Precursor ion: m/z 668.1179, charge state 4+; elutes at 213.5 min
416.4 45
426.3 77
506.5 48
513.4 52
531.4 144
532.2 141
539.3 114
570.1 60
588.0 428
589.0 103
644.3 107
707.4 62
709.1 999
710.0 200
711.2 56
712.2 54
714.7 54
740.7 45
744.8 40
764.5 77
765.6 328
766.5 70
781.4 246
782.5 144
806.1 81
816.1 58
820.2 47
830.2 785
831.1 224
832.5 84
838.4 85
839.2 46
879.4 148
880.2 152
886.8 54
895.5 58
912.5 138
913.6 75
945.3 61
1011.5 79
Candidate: [+229.1629]-DK[+229.1629]EMVLLEIEVMNQLNHR, very strong
Modified residues: a TMT 6/10/11-plex tag on the N-terminus and a TMT 6/10/11-plex tag on K2
Formula: C110[13C]8H199N29[15N]2O34S2
Precursor error: -0.8 ppm
Matched intensity: 70%
Cleavages seen: 12 of 17
Precursor neutral mass: 2668.442 Da
Peak assignments: 416.4: b3^2, 426.3: y3, 506.5: y8^2, 531.4: b5^2, 539.3: y4, 588.0: b6^2, 644.3: b7^2, 709.1: b8^2, 765.6: b9^2, 781.4: y6, 782.5: y6+i, 830.2: b10^2, 832.5: b17^3, 879.4: b11^2, 895.5: y7-NH3, 912.5: y7, 913.6: y7+i, 945.3: b12^2, 1011.5: y8

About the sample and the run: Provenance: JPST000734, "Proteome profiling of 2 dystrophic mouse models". The sample was taken from Mus musculus. Experimental condition: strain: C57BL/6 background; material: tibialis anterior muscle; health: mixed: healthy and Duchenne muscular dystrophy models; time: 16 weeks of age; multiplexed genotypes: wild type, mdx, mdx52 (3 mice each). Digest: trypsin. The peptide ions were fragmented by CID; the mass spectrometer was Q Exactive. Fragment tolerance: 0.5 m/z.